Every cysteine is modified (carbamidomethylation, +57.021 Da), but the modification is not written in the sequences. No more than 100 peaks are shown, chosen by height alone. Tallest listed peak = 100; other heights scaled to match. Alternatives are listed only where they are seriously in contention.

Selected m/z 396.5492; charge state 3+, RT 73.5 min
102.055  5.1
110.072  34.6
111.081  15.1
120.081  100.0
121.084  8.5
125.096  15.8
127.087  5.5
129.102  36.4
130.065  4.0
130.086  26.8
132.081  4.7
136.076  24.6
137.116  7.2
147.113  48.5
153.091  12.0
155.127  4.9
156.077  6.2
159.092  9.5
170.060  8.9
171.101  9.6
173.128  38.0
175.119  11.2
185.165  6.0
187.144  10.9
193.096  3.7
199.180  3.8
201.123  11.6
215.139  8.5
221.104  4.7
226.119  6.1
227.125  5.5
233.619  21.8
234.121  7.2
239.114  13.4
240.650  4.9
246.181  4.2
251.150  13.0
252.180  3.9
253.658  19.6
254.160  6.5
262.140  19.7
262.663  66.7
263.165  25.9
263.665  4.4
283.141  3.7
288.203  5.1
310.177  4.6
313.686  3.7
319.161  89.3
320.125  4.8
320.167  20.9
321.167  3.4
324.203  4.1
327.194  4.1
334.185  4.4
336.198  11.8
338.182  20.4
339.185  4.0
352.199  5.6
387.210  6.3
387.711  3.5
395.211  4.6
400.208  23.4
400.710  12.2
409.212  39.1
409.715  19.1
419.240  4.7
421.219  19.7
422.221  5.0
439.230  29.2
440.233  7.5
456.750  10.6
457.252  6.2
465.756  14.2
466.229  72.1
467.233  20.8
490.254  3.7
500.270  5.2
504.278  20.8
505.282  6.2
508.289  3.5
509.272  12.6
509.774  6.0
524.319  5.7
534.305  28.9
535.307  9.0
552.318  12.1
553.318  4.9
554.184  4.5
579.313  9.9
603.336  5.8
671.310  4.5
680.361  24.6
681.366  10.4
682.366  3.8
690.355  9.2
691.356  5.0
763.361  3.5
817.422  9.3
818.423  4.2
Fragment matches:
m/z 110.072: immonium H
m/z 120.081: immonium F
m/z 121.084: immonium F iso1
m/z 129.102: y1-18
m/z 130.086: y1-17
m/z 147.113: y1
m/z 173.128: int SL-28
m/z 187.144: int TL-28
m/z 201.123: int SL
m/z 215.139: int TL
m/z 221.104: int HT-18
m/z 233.619: y4^2
m/z 234.121: y4^2 iso1
m/z 239.114: int HT
m/z 251.150: int LH
m/z 262.140: y2
m/z 319.161: y3
m/z 320.125: int FGD
m/z 320.167: y3 iso1
m/z 334.185: int LHT-18
m/z 338.182: int SLH
m/z 339.185: int SLH iso1
m/z 352.199: int LHT
m/z 400.208: y7-18^2
m/z 400.710: y7-18^2 iso1
m/z 409.212: y7^2
m/z 409.715: y7^2 iso1
m/z 439.230: int SLHT
m/z 440.233: int SLHT iso1
m/z 456.750: y8-18^2
m/z 457.252: y8-18^2 iso1
m/z 465.756: y8^2
m/z 466.229: y4
m/z 467.233: y4 iso1
m/z 500.270: y9-18^2
m/z 508.289: b4
m/z 509.272: y9^2
m/z 509.774: y9^2 iso1
m/z 579.313: y5
m/z 680.361: y6
m/z 681.366: y6 iso1
m/z 682.366: y6 iso2
m/z 817.422: y7
m/z 818.423: y7 iso1
Call: (ac)-KSLHTLFGDK
Confidence: leaning, 80%
Alternatives: K(ac)SLHTLFGDK, doubtful, 10%
Protein match: Albumin (ALB, P02768)
Taxon: Homo sapiens

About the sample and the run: The sample was obtained from Homo sapiens. Experimental condition: material: prostate tissue, FFPE radical prostatectomy; extract: whole cell protein extract, FASP digest; method: super-SILAC spike-in, SAX fractionation, Q Exactive. Fragmentation type: HCD.